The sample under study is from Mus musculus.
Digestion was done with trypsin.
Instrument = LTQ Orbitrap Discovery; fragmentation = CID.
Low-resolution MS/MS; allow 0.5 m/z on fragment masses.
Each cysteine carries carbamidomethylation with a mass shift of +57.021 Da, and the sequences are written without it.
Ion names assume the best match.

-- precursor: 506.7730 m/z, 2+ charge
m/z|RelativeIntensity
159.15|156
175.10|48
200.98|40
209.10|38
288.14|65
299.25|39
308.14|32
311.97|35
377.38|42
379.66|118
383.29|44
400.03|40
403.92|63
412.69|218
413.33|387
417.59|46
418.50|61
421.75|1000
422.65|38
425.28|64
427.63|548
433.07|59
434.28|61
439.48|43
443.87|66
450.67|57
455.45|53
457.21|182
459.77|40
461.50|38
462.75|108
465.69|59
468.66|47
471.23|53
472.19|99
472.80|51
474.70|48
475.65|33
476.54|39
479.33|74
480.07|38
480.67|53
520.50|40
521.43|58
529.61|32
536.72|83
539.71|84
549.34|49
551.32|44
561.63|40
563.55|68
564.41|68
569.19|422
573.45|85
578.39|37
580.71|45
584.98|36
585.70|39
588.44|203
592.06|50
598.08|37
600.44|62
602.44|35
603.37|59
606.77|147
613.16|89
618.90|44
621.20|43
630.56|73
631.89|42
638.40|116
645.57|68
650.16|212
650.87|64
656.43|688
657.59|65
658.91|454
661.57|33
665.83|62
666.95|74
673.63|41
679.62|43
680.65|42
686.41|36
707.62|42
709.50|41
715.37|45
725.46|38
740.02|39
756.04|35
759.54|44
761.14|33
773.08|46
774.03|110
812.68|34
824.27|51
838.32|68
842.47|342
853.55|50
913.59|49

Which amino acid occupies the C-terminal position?
It is arginine (R).

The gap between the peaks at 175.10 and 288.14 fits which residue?
With a residue mass of 113.08, leucine or isoleucine (L/I) matches the gap of 113.04.

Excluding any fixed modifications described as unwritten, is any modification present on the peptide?
No, there is none to report.

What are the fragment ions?
421.75: y7 2+
656.43: y6
569.19: y5
842.47: y7
588.44: b6
457.21: y8 2+
159.15: immonium W
638.40: y6-H2O
288.14: y2
657.59: y6 isotope
425.28: y3
913.59: y8
175.10: y1
551.32: y5-H2O
725.46: b7

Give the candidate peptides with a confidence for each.
VAWSGSHIR, 99%